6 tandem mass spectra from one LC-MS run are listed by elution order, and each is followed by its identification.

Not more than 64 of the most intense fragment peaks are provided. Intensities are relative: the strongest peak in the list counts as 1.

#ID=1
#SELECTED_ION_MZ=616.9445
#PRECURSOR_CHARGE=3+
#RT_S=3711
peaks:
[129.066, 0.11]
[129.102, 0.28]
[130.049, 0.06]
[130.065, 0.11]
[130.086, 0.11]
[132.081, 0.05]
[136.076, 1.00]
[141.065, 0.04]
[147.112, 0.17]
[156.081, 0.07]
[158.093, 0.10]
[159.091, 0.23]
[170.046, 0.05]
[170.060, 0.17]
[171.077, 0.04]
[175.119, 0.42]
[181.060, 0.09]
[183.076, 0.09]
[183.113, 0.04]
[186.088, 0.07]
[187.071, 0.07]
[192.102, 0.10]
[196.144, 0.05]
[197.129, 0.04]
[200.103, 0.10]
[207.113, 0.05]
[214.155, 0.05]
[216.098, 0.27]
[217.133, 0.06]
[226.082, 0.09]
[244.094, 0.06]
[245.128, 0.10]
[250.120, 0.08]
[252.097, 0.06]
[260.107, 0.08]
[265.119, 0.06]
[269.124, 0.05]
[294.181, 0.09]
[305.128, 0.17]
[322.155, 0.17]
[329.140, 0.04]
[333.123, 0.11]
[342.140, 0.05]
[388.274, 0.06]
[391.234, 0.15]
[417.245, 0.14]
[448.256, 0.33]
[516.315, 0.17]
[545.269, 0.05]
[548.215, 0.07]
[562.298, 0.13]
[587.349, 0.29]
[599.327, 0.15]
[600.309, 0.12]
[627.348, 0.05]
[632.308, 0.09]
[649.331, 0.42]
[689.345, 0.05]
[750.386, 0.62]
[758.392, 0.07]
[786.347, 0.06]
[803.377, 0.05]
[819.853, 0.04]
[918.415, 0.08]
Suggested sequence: WYTNAGENYTSNGPFK
ID confidence: 0.90
Molecular formula: C84H113N21O27
Bonds covered: 6 of 15
Species: Priestia megaterium
Fragment annotation:
| m/z | ion |
|---|---|
| 129.07 | internal AG |
| 129.10 | y1-H2O |
| 130.09 | y1-NH3 |
| 136.08 | immonium Y |
| 147.11 | y1 |
| 158.09 | internal NA-CO |
| 159.09 | immonium W |
| 186.09 | internal NA |
| 187.07 | internal GE |
| 216.10 | internal TN |
| 217.13 | internal PF-CO |
| 226.08 | internal EN-H2O |
| 244.09 | internal EN |
| 245.13 | internal PF |
| 265.12 | internal YT |
| 269.12 | internal NGP |
| 294.18 | y2 |
| 322.16 | a2 |
| 391.23 | y3 |
| 448.26 | y4 |
| 545.27 | y5-NH3 |
| 548.22 | b4-NH3 |
| 562.30 | y5 |
| 632.31 | y6-NH3 |
| 649.33 | y6 |
Probable co-eluting peptide: KAEQLGMVNEYAVLER [z=3] - y1 175.12, y3 417.25, y4 516.32, y5 587.35, b6 627.35

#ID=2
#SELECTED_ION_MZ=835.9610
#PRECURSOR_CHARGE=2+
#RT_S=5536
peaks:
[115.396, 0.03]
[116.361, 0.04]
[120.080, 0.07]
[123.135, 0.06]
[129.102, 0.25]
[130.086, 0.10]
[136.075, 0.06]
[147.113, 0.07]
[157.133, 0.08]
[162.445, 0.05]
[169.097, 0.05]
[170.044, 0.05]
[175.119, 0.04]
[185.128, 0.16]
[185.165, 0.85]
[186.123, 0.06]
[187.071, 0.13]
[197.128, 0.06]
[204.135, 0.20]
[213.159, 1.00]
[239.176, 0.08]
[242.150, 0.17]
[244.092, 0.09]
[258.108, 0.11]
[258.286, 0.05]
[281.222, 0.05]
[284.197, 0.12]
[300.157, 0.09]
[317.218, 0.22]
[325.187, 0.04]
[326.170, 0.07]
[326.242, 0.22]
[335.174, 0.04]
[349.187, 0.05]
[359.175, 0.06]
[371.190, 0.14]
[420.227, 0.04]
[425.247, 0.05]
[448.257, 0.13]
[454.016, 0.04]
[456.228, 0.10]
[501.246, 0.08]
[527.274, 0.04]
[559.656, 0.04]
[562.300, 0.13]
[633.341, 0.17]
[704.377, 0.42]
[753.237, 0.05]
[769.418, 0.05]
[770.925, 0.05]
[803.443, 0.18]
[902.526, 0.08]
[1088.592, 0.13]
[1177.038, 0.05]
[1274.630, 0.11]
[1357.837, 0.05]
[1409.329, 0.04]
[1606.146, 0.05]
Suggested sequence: LVLAGEGEVVAANMLGK
ID confidence: 0.99
Molecular formula: C73H127N19O23S
Bonds covered: 13 of 16
Species: Priestia megaterium
Fragment annotation:
| m/z | ion |
|---|---|
| 129.10 | y1-H2O |
| 130.09 | y1-NH3 |
| 147.11 | y1 |
| 157.13 | internal LA-CO |
| 185.13 | internal LA |
| 185.17 | a2 |
| 186.12 | y2-H2O |
| 187.07 | internal GE |
| 204.14 | y2 |
| 213.16 | b2 |
| 242.15 | internal LAG |
| 244.09 | internal GEG |
| 258.11 | internal AGE |
| 284.20 | internal VLA |
| 317.22 | y3 |
| 326.24 | b3 |
| 359.18 | internal NML |
| 371.19 | internal LAGE |
| 448.26 | y4 |
| 562.30 | y5 |
| 633.34 | y6 |
| 704.38 | y7 |
| 769.42 | b8 |
| 803.44 | y8 |
| 902.53 | y9 |
| 1088.59 | y11 |
| 1274.63 | y13 |

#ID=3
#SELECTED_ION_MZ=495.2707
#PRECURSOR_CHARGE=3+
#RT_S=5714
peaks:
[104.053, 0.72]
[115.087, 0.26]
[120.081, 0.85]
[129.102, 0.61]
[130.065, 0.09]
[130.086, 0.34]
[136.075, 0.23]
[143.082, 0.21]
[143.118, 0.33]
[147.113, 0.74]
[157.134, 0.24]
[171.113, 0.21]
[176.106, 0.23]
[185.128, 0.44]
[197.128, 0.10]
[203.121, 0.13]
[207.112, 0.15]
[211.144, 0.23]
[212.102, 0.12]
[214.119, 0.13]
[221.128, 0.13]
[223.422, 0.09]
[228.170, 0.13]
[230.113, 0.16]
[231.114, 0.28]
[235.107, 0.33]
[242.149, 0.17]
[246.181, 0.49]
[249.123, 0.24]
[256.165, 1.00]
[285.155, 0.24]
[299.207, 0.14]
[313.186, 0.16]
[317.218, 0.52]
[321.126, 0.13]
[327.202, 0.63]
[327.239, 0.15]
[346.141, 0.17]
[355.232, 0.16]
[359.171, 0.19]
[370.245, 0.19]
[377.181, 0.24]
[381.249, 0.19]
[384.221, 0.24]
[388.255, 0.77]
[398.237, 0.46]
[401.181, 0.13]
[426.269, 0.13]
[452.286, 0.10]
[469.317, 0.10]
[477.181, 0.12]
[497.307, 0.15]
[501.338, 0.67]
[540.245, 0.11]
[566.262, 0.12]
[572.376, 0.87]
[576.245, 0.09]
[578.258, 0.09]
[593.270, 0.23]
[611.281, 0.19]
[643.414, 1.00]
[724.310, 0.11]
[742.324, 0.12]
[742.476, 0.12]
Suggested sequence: FTQYAMVAALAAVK
ID confidence: 0.99
Molecular formula: C69H110N16O18S
Bonds covered: 12 of 13
Species: Priestia megaterium
Fragment annotation:
| m/z | ion |
|---|---|
| 104.05 | immonium M |
| 115.09 | internal AA-CO |
| 120.08 | immonium F |
| 129.10 | y1-H2O |
| 130.09 | y1-NH3 |
| 136.08 | immonium Y |
| 143.08 | internal AA |
| 143.12 | internal VA-CO |
| 147.11 | y1 |
| 157.13 | internal AL-CO |
| 171.11 | internal VA |
| 185.13 | internal AL |
| 207.11 | internal YA-CO |
| 212.10 | internal TQ-H2O |
| 221.13 | a2 |
| 228.17 | y2-H2O |
| 230.11 | internal TQ |
| 231.11 | b2-H2O |
| 235.11 | internal YA |
| 242.15 | internal VAA |
| 246.18 | y2 |
| 249.12 | b2 |
| 256.17 | internal AAL |
| 299.21 | y3-H2O |
| 317.22 | y3 |
| 327.20 | internal AALA |
| 355.23 | internal VAAL |
| 359.17 | b3-H2O |
| 370.25 | y4-H2O |
| 377.18 | b3 |
| 388.26 | y4 |
| 501.34 | y5 |
| 540.25 | b4 |
| 572.38 | y6 |
| 593.27 | b5-H2O |
| 611.28 | b5 |
| 643.41 | y7 |
| 724.31 | b6-H2O |
| 742.32 | b6 |
| 742.48 | y8 |

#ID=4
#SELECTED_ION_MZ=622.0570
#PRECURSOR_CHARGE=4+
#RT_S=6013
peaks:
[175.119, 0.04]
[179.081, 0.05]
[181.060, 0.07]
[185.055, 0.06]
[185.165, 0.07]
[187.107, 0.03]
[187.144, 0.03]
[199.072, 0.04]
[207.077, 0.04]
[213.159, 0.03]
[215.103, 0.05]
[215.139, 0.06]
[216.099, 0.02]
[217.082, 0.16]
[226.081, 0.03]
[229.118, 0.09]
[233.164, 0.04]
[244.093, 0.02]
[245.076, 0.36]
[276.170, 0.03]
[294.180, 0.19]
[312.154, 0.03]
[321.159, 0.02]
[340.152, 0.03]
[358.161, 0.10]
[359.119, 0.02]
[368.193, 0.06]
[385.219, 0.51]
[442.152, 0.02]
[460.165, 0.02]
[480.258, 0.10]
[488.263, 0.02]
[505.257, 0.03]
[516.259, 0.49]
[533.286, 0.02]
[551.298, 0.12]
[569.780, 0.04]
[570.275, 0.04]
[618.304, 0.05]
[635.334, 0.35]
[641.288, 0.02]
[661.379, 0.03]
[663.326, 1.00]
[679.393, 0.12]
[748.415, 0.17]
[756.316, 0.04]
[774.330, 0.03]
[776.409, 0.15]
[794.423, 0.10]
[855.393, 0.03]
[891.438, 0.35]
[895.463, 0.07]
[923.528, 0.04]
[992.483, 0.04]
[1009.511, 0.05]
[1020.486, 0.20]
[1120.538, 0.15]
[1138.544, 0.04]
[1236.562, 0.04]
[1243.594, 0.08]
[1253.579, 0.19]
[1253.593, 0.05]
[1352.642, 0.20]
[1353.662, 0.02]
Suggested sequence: RLDMFIDEIVDENTDKAWFK
ID confidence: 0.99
Molecular formula: C112H169N27O35S
Bonds covered: 16 of 19
Species: Priestia megaterium
Fragment annotation:
| m/z | ion |
|---|---|
| 185.17 | internal IV-CO |
| 187.11 | internal VD-CO |
| 199.07 | internal TD-H2O |
| 213.16 | internal IV |
| 215.10 | internal VD |
| 216.10 | internal NT |
| 217.08 | internal TD |
| 226.08 | internal EN-H2O |
| 229.12 | internal LD |
| 244.09 | internal EN |
| 245.08 | internal DE |
| 276.17 | y2-H2O |
| 294.18 | y2 |
| 340.15 | internal IDE-H2O |
| 358.16 | internal IDE |
| 359.12 | internal DEN |
| 368.19 | b3-NH3 |
| 385.22 | b3 |
| 460.17 | internal DENT |
| 480.26 | y3 |
| 488.26 | a4 |
| 505.26 | y8^2 |
| 516.26 | b4 |
| 533.29 | y4-H2O |
| 551.30 | y4 |
| 569.78 | y9^2 |
| 635.33 | a5 |
| 663.33 | b5 |
| 679.39 | y5 |
| 748.42 | a6 |
| 776.41 | b6 |
| 794.42 | y6 |
| 855.39 | y14^2 |
| 891.44 | b7 |
| 895.46 | y7 |
| 992.48 | y8-NH3 |
| 1009.51 | y8 |
| 1020.49 | b8 |
| 1120.54 | y9-H2O |
| 1138.54 | y9 |
| 1236.56 | y10-NH3 |
| 1253.58 | y10 |
| 1352.64 | y11 |

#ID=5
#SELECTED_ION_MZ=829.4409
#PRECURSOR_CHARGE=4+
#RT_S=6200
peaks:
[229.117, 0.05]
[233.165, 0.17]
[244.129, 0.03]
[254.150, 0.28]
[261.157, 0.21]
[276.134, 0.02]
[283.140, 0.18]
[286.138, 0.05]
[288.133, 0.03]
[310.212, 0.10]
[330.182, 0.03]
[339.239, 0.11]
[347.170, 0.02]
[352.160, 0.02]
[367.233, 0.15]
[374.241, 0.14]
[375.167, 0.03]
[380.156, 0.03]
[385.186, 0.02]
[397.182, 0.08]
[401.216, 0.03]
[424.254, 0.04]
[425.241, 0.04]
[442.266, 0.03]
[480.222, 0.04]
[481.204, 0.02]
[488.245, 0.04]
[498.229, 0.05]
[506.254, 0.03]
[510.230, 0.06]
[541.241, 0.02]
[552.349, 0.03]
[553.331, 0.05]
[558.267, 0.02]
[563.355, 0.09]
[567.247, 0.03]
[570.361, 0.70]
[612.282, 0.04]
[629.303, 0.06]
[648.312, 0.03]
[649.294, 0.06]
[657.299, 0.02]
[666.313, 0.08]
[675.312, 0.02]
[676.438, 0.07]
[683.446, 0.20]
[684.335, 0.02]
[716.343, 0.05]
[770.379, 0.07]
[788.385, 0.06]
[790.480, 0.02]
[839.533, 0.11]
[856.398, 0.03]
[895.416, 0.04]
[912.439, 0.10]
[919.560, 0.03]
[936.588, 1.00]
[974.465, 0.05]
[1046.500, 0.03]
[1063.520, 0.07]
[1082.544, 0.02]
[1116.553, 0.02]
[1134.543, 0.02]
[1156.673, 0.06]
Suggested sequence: IFSASPNAFGAAPNANTSVIDLGYPGVLPVLNK
ID confidence: 0.90
Molecular formula: C152H236N38O45
Bonds covered: 11 of 32
Species: Priestia megaterium
Fragment annotation:
| m/z | ion |
|---|---|
| 229.12 | internal ID |
| 233.17 | a2 |
| 244.13 | y2-NH3 |
| 254.15 | internal PGV |
| 261.16 | b2 |
| 276.13 | internal AFG |
| 283.14 | internal PNA |
| 286.14 | internal DLG |
| 310.21 | internal VLP |
| 330.18 | b3-H2O |
| 347.17 | internal AFGA |
| 367.23 | internal PGVL |
| 374.24 | y3 |
| 375.17 | internal GYPG |
| 397.18 | internal PNAN |
| 401.22 | b4-H2O |
| 424.25 | internal PVLN |
| 488.25 | b5-H2O |
| 498.23 | internal PNANT |
| 506.25 | b5 |
| 553.33 | y5-NH3 |
| 558.27 | internal PNAFGA |
| 563.36 | internal PGVLPV |
| 570.36 | y5 |
| 683.45 | y6 |
| 770.38 | b8-H2O |
| 788.39 | b8 |
| 839.53 | y8 |
| 919.56 | y9-NH3 |
| 936.59 | y9 |
| 974.47 | b10-H2O |
| 1046.50 | b11-NH3 |
| 1063.52 | b11 |
| 1116.55 | b12-H2O |
| 1134.54 | b12 |
| 1156.67 | y11 |

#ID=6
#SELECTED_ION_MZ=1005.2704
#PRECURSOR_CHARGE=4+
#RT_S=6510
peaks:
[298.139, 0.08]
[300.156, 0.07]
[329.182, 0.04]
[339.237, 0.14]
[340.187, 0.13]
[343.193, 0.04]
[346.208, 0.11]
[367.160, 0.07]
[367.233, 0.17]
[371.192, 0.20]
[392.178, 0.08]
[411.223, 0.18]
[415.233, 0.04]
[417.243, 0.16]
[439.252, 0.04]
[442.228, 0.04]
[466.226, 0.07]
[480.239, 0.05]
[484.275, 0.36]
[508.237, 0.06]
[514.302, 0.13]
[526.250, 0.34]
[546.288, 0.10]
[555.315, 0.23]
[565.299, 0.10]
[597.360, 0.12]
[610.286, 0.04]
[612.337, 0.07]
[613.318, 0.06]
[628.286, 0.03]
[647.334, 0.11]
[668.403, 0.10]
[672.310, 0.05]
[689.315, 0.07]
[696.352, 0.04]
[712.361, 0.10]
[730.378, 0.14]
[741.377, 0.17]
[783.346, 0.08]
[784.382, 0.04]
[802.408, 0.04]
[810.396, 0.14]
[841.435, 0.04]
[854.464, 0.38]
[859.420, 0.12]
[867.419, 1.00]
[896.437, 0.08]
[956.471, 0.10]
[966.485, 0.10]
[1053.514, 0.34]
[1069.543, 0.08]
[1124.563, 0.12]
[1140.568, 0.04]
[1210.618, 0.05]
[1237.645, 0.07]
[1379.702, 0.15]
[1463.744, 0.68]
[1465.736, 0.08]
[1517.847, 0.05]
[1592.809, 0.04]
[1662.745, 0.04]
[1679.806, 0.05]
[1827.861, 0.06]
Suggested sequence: IAAEVIAGEPAEIDYLGIPAVVFSEPELASVGYTEAQAK
ID confidence: 0.90
Molecular formula: C183H285N41O60
Bonds covered: 17 of 38
Species: Priestia megaterium
Fragment annotation:
| m/z | ion |
|---|---|
| 298.14 | internal EPA |
| 300.16 | internal AEV |
| 329.18 | y3-NH3 |
| 340.19 | internal PEL |
| 346.21 | y3 |
| 367.23 | internal PAVV |
| 371.19 | internal AAEV |
| 392.18 | internal IDY |
| 411.22 | internal PAEI |
| 417.24 | y4 |
| 484.28 | b5 |
| 514.30 | internal PAVVF |
| 526.25 | internal PAEID |
| 546.29 | y5 |
| 597.36 | b6 |
| 647.33 | y6 |
| 668.40 | b7 |
| 689.32 | internal PAEIDY |
| 810.40 | y7 |
| 854.46 | b9 |
| 867.42 | y8 |
| 966.49 | y9 |
| 1053.51 | y10 |
| 1124.56 | y11 |
| 1237.65 | y12 |
| 1379.70 | b14 |
| 1463.74 | y14 |
| 1679.81 | y16 |

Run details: Organism(s): Priestia megaterium NBRC 15308 = ATCC 14581. The study examines the expression of two isoleucyl-tRNA synthetase genes (ileS1, constitutive; ileS2, stress-induced and conferring mupirocin resistance) in Priestia megaterium. Cells were grown under control conditions and with mupirocin, and their proteomes were analysed. Protease: trypsin. Instrument for these spectra: Q Exactive.